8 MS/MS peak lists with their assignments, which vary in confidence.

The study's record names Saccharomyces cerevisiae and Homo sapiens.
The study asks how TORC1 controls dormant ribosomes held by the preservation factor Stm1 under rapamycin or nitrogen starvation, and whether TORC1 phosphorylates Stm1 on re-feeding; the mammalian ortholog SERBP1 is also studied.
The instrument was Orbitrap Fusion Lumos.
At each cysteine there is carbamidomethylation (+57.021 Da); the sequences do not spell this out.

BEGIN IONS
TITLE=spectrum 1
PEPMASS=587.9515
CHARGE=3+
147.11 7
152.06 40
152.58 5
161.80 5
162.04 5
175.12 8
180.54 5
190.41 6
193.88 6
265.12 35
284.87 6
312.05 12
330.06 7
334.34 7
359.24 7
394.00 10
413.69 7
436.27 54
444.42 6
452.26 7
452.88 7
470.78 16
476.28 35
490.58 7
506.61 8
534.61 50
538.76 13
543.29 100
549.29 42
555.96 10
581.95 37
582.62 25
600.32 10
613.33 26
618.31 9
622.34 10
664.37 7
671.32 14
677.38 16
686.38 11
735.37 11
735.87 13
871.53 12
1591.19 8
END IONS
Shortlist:
1. EYKDSTS[Phospho]PGKLTLSR - very high, 98%
Share of listed intensity explained: 36%
Order not fixed by the main ion series: E1-Y2, D4-S7, P8-G9, K10-L11, T12-S14
Marked peaks:
* 175.12 = y1+
* 265.12 = a2+
* 359.24 = y6++
* 436.27 = y8++
* 470.78 = y9-H3PO4++
* 476.28 = y4+
* 490.58 = y13+++
* 581.95 = parent-H2O+++
* 622.34 = y12-H3PO4++
* 671.32 = y12++
* 686.38 = y13-H3PO4++
* 735.37 = y13++
* 735.87 = y13++ M+1
* 871.53 = y8+

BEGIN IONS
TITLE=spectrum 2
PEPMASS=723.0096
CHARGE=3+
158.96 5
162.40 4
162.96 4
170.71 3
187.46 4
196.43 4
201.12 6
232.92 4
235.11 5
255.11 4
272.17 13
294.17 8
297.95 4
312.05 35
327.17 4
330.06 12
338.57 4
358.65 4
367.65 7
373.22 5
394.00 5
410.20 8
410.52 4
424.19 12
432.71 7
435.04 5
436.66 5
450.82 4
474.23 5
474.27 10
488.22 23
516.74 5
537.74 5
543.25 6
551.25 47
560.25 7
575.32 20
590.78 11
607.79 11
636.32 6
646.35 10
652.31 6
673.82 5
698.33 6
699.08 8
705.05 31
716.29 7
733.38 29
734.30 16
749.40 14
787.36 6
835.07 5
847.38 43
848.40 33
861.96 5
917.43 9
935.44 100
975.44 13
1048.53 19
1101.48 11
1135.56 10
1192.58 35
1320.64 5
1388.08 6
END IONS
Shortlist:
1. RHS[Phospho]TTAIQGSISDSATTTPR - moderate, 65%
2. RHST[Phospho]TAIQGSISDSATTTPR - very low, 25%
3. RHSTT[Phospho]AIQGSISDSATTTPR - very low, 5%
Marked peaks (best match):
* 201.12 = internal-SI
* 272.17 = y2+
* 294.17 = b2+
* 358.65 = b6-H2O++
* 367.65 = b6++
* 373.22 = y3+
* 424.19 = b7++
* 474.27 = y4+
* 488.22 = b8++
* 516.74 = b9++
* 551.25 = b10-H2O++
* 560.25 = b10++
* 575.32 = y5+
* 607.79 = b11-H2O++
* 636.32 = b6-H3PO4+
* 646.35 = y6+
* 652.31 = y13-NH3++
* 716.29 = b6-H2O+
* 733.38 = y7+
* 734.30 = b6+
* 749.40 = b7-H3PO4+
* 847.38 = b7+
* 848.40 = y8+
* 917.43 = y9-H2O+
* 935.44 = y9+
* 975.44 = b8+
* 1048.53 = y10+
* 1101.48 = b10-H2O+
* 1135.56 = y11+
* 1192.58 = y12+
* 1320.64 = y13+

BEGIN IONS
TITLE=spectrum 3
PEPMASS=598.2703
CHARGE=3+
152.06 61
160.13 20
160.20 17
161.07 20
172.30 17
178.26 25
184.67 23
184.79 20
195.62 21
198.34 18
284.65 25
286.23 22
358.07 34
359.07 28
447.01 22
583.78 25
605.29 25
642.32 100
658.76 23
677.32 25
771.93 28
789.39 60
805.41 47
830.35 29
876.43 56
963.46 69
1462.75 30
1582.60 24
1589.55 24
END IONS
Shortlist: not identified

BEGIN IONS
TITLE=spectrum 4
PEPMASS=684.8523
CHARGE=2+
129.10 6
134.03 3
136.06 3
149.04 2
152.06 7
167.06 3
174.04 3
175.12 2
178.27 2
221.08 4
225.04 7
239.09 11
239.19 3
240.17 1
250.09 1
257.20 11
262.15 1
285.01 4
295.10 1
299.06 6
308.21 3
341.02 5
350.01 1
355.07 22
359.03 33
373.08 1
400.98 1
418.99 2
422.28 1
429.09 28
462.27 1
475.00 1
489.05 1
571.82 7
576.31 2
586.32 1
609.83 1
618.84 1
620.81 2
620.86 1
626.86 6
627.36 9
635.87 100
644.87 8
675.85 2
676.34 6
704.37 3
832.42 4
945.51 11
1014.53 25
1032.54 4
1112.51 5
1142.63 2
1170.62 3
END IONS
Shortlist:
1. KKS[Phospho]LQQNSLSR - very high, 99%
Share of listed intensity explained: 49%
Order not fixed by the main ion series: S8-L9
Marked peaks:
* 175.12 = y1+
* 239.19 = b2-H2O+
* 240.17 = b2-NH3+
* 257.20 = b2+
* 262.15 = y2+
* 462.27 = y4+
* 571.82 = y10-H3PO4++
* 576.31 = y5+
* 620.81 = y10++
* 635.87 = parent-H3PO4++
* 675.85 = parent-H2O++
* 676.34 = parent-NH3++
* 704.37 = y6+
* 832.42 = y7+
* 945.51 = y8+
* 1014.53 = y9-H3PO4+
* 1112.51 = y9+
* 1142.63 = y10-H3PO4+

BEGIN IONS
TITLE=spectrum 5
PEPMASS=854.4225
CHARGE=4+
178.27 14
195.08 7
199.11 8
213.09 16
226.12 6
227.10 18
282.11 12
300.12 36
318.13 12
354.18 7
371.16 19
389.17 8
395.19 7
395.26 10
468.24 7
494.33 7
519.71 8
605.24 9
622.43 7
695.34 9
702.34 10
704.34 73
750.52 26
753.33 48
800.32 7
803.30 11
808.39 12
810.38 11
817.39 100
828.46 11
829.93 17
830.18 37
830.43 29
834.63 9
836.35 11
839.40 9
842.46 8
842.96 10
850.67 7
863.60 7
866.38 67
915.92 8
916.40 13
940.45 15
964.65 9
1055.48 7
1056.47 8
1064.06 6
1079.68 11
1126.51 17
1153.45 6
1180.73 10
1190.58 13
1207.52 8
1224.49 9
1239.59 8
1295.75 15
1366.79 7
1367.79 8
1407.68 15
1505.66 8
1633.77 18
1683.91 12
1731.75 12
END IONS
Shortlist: no reliable match

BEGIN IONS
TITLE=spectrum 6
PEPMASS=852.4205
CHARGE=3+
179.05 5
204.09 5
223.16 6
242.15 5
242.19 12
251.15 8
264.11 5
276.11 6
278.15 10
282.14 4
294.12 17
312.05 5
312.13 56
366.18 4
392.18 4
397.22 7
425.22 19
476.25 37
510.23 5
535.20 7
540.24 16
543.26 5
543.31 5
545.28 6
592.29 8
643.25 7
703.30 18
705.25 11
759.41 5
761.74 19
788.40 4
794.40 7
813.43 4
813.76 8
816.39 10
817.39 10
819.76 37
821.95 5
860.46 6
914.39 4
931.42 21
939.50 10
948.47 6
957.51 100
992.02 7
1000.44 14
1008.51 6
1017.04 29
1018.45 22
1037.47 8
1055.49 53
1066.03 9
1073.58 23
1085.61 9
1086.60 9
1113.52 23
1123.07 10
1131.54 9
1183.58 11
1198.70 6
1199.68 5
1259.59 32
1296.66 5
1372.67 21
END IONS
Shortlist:
1. SSHIDYLDSIQLKPTTLS[Phospho]PTMK - very high, 98%
Share of listed intensity explained: 84%
Order not fixed by the main ion series: P14-L17, P19-T20, M21-K22
Marked peaks:
* 223.16 = internal-HI-CO
* 242.15 = internal-IQ
* 242.19 = internal-LK
* 251.15 = internal-HI
* 278.15 = y2+
* 294.12 = b3-H2O+
* 312.13 = b3+
* 366.18 = internal-HID
* 392.18 = internal-IDY
* 397.22 = a4+
* 425.22 = b4+
* 476.25 = y4+
* 540.24 = b5+
* 543.31 = y10-H3PO4++
* 545.28 = y5-H3PO4+
* 592.29 = y10++
* 643.25 = y5+
* 703.30 = b6+
* 759.41 = y7-H3PO4+
* 788.40 = a7+
* 794.40 = y20+++
* 816.39 = b7+
* 817.39 = b7+ M+1
* 819.76 = parent-H3PO4+++
* 860.46 = y8-H3PO4+
* 931.42 = b8+
* 957.51 = y9-H3PO4+
* 1000.44 = b9-H2O+
* 1008.51 = y17++
* 1017.04 = y18-H3PO4++
* 1018.45 = b9+
* 1037.47 = y9-H2O+
* 1055.49 = y9+
* 1066.03 = y18++
* 1073.58 = y19-H3PO4++
* 1085.61 = y10-H3PO4+
* 1086.60 = y10-H3PO4+ M+1
* 1113.52 = b10-H2O+
* 1131.54 = b10+
* 1183.58 = y10+
* 1259.59 = b11+
* 1296.66 = y11+
* 1372.67 = b12+

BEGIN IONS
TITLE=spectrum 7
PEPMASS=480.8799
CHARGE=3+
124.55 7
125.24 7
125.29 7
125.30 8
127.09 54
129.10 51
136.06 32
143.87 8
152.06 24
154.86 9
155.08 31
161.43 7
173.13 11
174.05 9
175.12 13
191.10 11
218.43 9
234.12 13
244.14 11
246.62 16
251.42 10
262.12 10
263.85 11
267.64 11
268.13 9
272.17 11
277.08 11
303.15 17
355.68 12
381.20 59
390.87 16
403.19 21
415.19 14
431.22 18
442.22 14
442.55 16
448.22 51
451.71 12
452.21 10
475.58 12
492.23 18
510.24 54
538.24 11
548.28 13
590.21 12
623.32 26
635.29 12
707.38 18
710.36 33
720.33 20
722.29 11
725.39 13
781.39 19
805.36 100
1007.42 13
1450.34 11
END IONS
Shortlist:
1. GDKNFASLEHS[Phospho]R - very high, 99%
Share of listed intensity explained: 31%
Order not fixed by the main ion series: G1-N4, F5-S7, L8-S11
Marked peaks:
* 175.12 = y1+
* 191.10 = y3-H3PO4++
* 244.14 = y2-H3PO4+
* 355.68 = y6-H3PO4++
* 381.20 = y3-H3PO4+
* 415.19 = b4+
* 448.22 = parent-H3PO4+++
* 510.24 = y4-H3PO4+
* 590.21 = y4-H2O+
* 623.32 = y5-H3PO4+
* 710.36 = y6-H3PO4+
* 720.33 = b7+
* 781.39 = y7-H3PO4+

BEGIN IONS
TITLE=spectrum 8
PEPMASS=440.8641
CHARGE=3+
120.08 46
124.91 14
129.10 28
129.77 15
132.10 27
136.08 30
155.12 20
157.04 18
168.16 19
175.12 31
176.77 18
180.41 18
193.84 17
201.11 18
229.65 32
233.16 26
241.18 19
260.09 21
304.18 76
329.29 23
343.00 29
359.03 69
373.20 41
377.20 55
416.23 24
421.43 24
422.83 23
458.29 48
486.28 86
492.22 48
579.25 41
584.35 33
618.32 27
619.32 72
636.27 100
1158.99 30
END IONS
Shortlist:
1. RFS[Phospho]ITGSDAMR - very high, 98%
Share of listed intensity explained: 43%
Order not fixed by the main ion series: R1-F2, S3-T5, A9-M10
Marked peaks:
* 120.08 = Imm-F
* 175.12 = y1+
* 260.09 = internal-GSD
* 304.18 = b2+
* 373.20 = b3-H3PO4+
* 377.20 = y3+
* 486.28 = b4-H3PO4+
* 492.22 = y4+
* 579.25 = y5+
* 636.27 = y6+